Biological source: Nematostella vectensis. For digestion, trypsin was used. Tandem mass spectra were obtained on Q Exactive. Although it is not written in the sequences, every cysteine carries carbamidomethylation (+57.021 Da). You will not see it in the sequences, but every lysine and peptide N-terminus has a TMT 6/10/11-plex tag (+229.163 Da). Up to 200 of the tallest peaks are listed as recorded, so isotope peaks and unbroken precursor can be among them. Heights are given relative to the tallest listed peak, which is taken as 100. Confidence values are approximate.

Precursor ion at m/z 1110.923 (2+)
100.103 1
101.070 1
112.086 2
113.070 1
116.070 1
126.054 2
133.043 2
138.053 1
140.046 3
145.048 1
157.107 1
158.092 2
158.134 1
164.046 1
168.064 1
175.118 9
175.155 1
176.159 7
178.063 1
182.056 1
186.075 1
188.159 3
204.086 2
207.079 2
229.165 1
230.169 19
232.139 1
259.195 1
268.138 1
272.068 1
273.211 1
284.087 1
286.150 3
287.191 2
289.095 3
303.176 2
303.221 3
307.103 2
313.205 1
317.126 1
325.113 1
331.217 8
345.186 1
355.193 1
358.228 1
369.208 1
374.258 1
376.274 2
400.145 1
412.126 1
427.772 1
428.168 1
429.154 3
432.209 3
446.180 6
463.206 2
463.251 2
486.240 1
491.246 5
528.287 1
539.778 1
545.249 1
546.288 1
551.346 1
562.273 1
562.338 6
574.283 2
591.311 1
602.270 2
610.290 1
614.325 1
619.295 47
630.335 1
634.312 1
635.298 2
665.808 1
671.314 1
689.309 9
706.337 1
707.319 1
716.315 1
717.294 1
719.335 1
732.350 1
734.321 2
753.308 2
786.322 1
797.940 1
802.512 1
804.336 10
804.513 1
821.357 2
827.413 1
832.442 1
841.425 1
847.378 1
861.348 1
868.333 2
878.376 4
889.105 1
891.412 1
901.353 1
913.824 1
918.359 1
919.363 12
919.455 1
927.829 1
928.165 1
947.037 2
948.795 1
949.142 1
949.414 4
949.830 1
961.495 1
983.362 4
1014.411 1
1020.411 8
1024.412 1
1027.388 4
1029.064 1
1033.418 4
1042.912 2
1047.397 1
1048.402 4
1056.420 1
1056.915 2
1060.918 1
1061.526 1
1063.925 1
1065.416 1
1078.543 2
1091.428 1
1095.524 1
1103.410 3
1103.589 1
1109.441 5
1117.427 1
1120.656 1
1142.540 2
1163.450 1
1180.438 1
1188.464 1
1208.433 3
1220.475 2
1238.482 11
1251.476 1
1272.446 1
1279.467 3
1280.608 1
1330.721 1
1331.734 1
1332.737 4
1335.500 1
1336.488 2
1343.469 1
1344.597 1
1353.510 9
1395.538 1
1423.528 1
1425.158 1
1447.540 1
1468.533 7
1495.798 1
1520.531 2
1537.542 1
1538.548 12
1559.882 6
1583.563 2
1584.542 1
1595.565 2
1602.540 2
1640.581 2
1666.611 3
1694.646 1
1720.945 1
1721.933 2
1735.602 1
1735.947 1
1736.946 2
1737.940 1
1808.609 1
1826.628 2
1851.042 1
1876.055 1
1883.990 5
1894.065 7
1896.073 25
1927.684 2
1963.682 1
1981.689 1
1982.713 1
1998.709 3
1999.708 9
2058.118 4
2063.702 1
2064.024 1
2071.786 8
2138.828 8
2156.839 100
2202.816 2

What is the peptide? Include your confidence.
{"TCM[Oxidation]DDDECAGSDGVCQR": "99%"}

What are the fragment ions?
175.118,y1
303.176,y2
463.206,y3
562.273,y4
619.295,y5
734.321,y6
821.357,y7
878.376,y8
949.414,y9
1238.482,y11
1353.510,y12
1468.533,y13
1583.563,y14
331.217,b1
491.246,b2
753.308,b4
868.333,b5
983.362,b6
1343.469,b9
1602.540,b12
157.107,y1-H2O
158.092,y1-NH3
286.150,y2-NH3
446.180,y3-NH3
545.249,y4-NH3
602.270,y5-NH3
716.315,y6-H2O
717.294,y6-NH3
861.348,y8-NH3
1091.428,y10-H2O
1220.475,y11-H2O
1335.500,y12-H2O
1336.488,y12-NH3
1826.628,y16-CH4SO
574.283,b3-CH4SO
689.309,b4-CH4SO
804.336,b5-CH4SO
919.363,b6-CH4SO
1048.402,b7-CH4SO
1208.433,b8-CH4SO
1279.467,b9-CH4SO
1423.528,b11-CH4SO
1538.548,b12-CH4SO
1584.542,b12-H2O
1595.565,b13-CH4SO
1694.646,b14-CH4SO
303.221,a1
463.251,a2
610.290,a3
289.095,int(CAG)
317.126,int(GVC)
101.070,Imm-Q
112.086,Imm-R-NH3
133.043,Imm-C(cam)
230.169,tag ion

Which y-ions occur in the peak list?
y1, y2, y3, y4, y5, y6, y7, y8, y9, y11, y12, y13 and y14.

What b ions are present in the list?
b1, b2, b4, b5, b6, b9 and b12.

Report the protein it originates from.
EGF-like domain-containing protein (NEMVEDRAFT_v1g216821, A7SSL3), residues 578 to 594.

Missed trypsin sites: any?
None were missed.